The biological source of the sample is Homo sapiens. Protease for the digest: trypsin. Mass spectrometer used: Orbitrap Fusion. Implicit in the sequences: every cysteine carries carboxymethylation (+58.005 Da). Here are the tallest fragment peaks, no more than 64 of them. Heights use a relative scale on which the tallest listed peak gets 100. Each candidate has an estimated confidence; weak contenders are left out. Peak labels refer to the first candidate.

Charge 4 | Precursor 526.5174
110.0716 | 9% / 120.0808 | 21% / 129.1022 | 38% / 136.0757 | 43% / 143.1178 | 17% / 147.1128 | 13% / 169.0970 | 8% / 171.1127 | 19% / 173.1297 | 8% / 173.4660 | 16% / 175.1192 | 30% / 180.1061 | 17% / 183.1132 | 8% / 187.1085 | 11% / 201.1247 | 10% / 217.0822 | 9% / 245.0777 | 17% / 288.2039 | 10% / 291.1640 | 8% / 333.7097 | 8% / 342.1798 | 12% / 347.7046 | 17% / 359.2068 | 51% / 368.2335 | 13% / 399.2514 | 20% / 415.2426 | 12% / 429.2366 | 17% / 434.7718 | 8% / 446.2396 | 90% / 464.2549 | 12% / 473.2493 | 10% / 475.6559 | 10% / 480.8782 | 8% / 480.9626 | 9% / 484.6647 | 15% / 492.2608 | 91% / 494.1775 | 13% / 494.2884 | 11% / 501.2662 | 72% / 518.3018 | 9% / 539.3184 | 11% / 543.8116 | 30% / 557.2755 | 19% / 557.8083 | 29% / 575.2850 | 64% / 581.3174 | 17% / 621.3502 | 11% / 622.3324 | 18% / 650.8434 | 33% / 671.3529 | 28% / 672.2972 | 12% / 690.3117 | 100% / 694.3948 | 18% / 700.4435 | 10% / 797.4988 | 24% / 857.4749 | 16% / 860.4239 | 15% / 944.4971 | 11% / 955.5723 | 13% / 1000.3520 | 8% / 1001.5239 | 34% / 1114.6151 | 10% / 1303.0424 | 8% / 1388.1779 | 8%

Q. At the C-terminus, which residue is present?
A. It is arginine (R).

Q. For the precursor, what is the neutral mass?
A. Result 2102.040 Da; calc: (m/z − 1.00728) × 4.

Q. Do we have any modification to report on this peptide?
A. None to report.

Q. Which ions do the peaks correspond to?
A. {"y1": 175.1192, "y3": 359.2068, "y3(2+)": 180.1061, "y4": 446.2396, "y5": 575.2850, "y6": 690.3117, "y8": 860.4239, "b4": 494.2884, "b5": 581.3174, "b5(2+)": 291.1640, "b6": 694.3948, "b6(2+)": 347.7046, "b7": 857.4749, "b7(2+)": 429.2366, "b8": 944.4971, "b9": 1001.5239, "b9(2+)": 501.2662, "b10": 1114.6151, "b10(2+)": 557.8083, "b11(2+)": 622.3324, "b12(2+)": 650.8434, "y3-17": 342.1798, "y5-18": 557.2755, "y6-18": 672.2972, "b9-18(2+)": 492.2608, "int(GI-28)": 143.1178, "int(GI)": 171.1127, "int(IS-28)": 173.1297, "int(IS-18)": 183.1132, "int(IS)": 201.1247, "int(ES)": 217.0822, "int(DE)": 245.0777, "immonium H": 110.0716, "immonium Y": 136.0757}

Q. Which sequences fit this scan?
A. RISHSLYSGIEGLDESPSR
How sure: 0.99
Close rivals: none found

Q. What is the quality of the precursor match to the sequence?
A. The error is +0.6 ppm, given a calculated m/z of 526.5171.

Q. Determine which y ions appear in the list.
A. y1, y3, y4, y5, y6 and y8.

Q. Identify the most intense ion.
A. The ion at m/z 690.3117 is y6, corresponding to the last 6 residues (DESPSR), charge 1+.